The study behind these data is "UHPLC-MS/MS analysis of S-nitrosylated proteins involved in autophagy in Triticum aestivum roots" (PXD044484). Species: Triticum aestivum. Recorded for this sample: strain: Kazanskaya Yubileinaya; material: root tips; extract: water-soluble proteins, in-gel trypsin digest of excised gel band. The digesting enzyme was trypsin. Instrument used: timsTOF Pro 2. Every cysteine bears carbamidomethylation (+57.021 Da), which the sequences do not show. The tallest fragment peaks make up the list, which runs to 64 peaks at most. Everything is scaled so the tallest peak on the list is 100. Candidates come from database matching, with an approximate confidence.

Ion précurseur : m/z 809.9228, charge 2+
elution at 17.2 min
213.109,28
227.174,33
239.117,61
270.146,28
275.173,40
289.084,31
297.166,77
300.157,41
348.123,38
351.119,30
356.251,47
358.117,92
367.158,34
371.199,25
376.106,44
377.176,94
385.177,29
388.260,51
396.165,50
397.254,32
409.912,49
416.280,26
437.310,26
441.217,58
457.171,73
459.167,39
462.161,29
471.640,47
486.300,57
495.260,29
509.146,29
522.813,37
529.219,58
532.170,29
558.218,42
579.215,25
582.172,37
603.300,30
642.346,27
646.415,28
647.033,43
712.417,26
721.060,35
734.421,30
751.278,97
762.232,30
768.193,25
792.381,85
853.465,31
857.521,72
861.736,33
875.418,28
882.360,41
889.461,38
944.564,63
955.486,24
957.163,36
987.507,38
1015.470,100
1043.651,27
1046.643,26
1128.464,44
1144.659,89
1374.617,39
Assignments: 486.300 [y(4)], 857.521 [y(8)], 944.564 [y(9) +S], 1144.659 [y(11) +TV], 289.084 [b(2) +(ac)-MD], 457.171 [b(4)-H2O], 558.218 [b(5)-H2O], 348.123 [a(3)]
Potential peptides:
  (ac)-MDSVTVSTAAKPTLR | 90%
Calculated monoisotopic mass: 1617.8396 Da
Precursor error: -5.3 ppm
Backbone bonds with an ion: 5 of 14
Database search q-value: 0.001
Protein: NAD(P)H dehydrogenase (quinone) (LOC123057941, A0A3B6EDL2)
Position in protein: 1-15
Taxon: Triticum aestivum
Neutral mass: 1617.831 Da